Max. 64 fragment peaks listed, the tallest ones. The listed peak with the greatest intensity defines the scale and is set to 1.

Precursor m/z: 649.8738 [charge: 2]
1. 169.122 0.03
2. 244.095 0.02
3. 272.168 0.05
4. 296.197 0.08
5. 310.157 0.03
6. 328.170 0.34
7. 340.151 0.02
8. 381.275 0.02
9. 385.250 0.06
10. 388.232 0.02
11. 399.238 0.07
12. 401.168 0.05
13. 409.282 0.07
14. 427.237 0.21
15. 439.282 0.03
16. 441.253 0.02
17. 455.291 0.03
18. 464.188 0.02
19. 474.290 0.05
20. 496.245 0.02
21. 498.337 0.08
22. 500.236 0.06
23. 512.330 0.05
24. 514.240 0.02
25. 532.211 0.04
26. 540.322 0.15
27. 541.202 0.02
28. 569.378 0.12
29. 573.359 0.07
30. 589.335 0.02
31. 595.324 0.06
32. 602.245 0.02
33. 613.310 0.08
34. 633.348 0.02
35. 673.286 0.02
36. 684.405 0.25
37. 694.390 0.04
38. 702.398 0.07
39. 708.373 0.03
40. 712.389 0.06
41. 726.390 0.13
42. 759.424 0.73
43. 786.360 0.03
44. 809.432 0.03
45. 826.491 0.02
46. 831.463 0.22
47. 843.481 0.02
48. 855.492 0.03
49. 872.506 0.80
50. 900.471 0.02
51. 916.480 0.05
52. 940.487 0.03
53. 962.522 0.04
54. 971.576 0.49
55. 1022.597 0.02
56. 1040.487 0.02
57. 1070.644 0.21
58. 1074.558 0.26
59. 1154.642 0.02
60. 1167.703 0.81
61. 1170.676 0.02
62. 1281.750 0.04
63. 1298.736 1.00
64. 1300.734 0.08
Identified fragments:
474.290,y4
573.359,y5
702.398,y6
759.424,y7
872.506,y8
971.576,y9
1070.644,y10
1167.703,y11
328.170,b3
427.237,b4
540.322,b5
726.390,b7
940.487,b9
855.492,y8-NH3
310.157,b3-H2O
708.373,b7-H2O
512.330,a5
1298.736,precursor
296.197,internal-PVV
401.168,internal-GEVD
409.282,internal-PVVL
Interpretation: MPVVLGEVDVLK
Posterior probability: 0.99
Precursor error: +1.1 ppm | Intensity explained: 71% | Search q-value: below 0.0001 | Neutral mass: 1297.733 Da
Further peaks fit a co-eluting peptide: ILNEFDAIIPR [z=2] - y4 498.337, y5 569.378, y6 684.405, b8 916.480, y9 1074.558

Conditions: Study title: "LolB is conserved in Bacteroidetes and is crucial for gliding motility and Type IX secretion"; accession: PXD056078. The sample was sourced from Flavobacterium johnsoniae. Peptides were produced with trypsin as the protease. Instrument: timsTOF Pro.